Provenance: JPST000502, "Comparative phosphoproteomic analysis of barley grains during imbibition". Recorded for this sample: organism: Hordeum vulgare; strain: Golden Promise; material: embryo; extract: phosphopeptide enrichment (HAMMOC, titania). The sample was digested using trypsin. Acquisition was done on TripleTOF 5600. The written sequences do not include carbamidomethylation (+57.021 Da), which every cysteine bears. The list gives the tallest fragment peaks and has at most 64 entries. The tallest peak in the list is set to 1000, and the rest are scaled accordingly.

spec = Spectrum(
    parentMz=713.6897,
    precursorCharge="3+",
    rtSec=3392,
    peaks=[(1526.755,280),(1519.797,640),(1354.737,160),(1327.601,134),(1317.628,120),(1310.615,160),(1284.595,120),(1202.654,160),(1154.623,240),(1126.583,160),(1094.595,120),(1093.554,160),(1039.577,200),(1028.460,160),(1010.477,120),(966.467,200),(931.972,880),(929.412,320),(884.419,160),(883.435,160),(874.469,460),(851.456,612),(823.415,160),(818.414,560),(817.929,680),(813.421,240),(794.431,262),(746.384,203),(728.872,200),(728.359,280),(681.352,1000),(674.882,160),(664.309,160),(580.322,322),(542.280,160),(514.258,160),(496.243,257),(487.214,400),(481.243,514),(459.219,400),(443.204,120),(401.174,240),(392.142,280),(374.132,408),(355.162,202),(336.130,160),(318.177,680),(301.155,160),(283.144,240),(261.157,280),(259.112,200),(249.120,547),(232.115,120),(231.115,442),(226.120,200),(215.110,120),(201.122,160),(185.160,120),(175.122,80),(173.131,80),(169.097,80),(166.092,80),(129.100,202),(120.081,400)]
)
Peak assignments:
  120.081 imm. F
  201.122 int(TV)
  249.120 a2
  259.112 b2-H2O
  261.157 y2
  301.155 y3-NH3
  318.177 y3
  374.132 b3-H2O
  392.142 b3
  481.243 y4
  487.214 b4-H2O
  664.309 b12-H2O++
  674.882 y12++
  681.352 y6
  794.431 y7
  817.929 y15++
  851.456 y8
  874.469 y16++
  929.412 b8-H2O
  931.972 y17++
  1028.460 b9-H2O
  1093.554 y10
  1327.601 b12-H2O
  1519.797 y14
Interpretation: EFDLDGNRVNQGLTVYGNK
Assignment confidence: 99%
Formula: C92H143N27O32; Theoretical neutral mass: 2138.0392 Da; Matched intensity: 55%; Bonds covered: 12 of 18; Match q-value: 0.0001; Neutral mass: 2138.047 Da; Stretches of unproven order: E1-F2, G6-N7, R8-V9, N10-Q11, T14-V15, N18-K19